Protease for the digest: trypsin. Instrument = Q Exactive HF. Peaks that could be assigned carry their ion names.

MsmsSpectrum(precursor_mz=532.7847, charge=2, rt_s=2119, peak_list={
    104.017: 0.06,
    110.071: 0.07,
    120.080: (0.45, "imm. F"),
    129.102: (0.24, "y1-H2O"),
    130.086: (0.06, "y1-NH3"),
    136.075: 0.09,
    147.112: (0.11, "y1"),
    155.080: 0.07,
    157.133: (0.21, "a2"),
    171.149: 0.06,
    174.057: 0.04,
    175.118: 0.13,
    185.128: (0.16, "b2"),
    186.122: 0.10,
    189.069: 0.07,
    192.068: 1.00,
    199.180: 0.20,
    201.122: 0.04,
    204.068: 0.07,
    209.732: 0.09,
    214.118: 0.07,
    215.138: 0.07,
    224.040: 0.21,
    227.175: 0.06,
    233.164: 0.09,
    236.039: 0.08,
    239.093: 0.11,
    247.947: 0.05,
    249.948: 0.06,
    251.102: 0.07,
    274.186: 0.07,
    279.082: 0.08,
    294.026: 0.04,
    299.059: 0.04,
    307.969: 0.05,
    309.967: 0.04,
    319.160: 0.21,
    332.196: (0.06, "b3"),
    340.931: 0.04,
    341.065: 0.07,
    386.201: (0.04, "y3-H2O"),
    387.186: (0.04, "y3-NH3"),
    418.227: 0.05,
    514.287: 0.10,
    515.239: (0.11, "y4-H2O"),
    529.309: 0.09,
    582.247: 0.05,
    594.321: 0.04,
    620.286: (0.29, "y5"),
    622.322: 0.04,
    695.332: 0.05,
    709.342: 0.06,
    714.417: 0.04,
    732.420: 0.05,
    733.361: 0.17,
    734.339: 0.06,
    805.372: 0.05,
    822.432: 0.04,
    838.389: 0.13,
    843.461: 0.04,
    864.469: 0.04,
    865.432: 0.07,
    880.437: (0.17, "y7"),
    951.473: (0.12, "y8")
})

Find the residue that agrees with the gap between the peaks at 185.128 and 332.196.
That is a gap of 147.068, so it matches phenylalanine (F) (residue mass 147.068).

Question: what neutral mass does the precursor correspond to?
1063.555 Da, obtained as 2 × (m/z − 1.00728).

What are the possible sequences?
LAFLSEQEK 98%

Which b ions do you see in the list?
b2 and b3.

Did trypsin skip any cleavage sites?
None present.

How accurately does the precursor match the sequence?
Compared with the calculated m/z (532.7848), the error amounts to -0.1 ppm.

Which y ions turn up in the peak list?
y1, y5, y7 and y8.